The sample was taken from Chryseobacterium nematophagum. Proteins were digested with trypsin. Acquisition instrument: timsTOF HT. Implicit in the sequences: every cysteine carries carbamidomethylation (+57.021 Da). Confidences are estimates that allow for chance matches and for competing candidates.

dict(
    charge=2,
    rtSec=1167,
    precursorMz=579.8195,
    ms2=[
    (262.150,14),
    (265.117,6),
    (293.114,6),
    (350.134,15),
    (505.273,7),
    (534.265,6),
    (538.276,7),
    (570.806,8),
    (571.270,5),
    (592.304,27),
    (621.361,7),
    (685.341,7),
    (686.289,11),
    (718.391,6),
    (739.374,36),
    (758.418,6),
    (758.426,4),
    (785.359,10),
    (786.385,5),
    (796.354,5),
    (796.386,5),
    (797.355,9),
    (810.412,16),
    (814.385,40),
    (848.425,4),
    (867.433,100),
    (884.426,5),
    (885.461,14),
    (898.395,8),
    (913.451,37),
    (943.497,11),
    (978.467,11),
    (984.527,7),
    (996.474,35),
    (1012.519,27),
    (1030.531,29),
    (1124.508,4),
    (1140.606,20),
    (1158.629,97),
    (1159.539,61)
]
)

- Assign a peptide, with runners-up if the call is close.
  KSGQHFEVVK - secure, 99%

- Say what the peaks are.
  1158.629,p
814.385,b7
913.451,b8
1030.531,y9
1012.519,b9
885.461,a8
943.497,y8
797.355,b7-NH3
570.806,p-H2O++
685.341,b6
538.276,b5
621.361,y5
984.527,a9
758.418,y6
786.385,a7
Probable second peptide in the scan: YEGAFSKDSR, 2+, precursor 580.28. Ions: y2 262.150, b2 293.114, b3 350.134, y4 505.273, y5 592.304, y6 739.374, y7 810.412, y8 867.433, b8 898.395, y9 996.474